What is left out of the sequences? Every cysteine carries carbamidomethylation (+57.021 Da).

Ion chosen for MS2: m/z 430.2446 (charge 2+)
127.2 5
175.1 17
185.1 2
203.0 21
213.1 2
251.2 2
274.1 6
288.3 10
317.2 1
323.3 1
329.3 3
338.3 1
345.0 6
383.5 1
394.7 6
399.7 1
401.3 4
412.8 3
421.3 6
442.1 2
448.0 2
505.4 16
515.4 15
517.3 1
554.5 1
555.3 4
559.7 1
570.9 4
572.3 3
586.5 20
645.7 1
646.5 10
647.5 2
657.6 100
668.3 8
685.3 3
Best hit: AMAANLLR
Match confidence: 0.99
Mods: none
Chemical formula: C36H66N12O10S
Calculated monoisotopic mass: 858.4746 Da
Share of listed intensity explained: 78%
Cleavages seen: 7 of 7
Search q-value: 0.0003
Species: Oryza sativa
Neutral mass: 858.475 Da
What each peak is: 175.1: y1 or a2 | 203.0: b2 | 274.1: b3 | 288.3: y2 | 329.3: y6++ | 394.7: y7++ | 401.3: y3 | 421.3: parent-H2O++ | 442.1: b5-NH3 | 515.4: y4 | 555.3: b6-NH3 | 572.3: b6 | 586.5: y5 | 657.6: y6 | 668.3: b7-NH3 | 685.3: b7

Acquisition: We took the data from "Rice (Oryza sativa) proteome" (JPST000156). Sample from Oryza sativa. Conditions of this sample: material: undifferentiated cultured cells; extract: tryptic digest. The protease here was trypsin. Measured on LTQ Orbitrap. Fragment masses are of low resolution, good to about 0.5 m/z.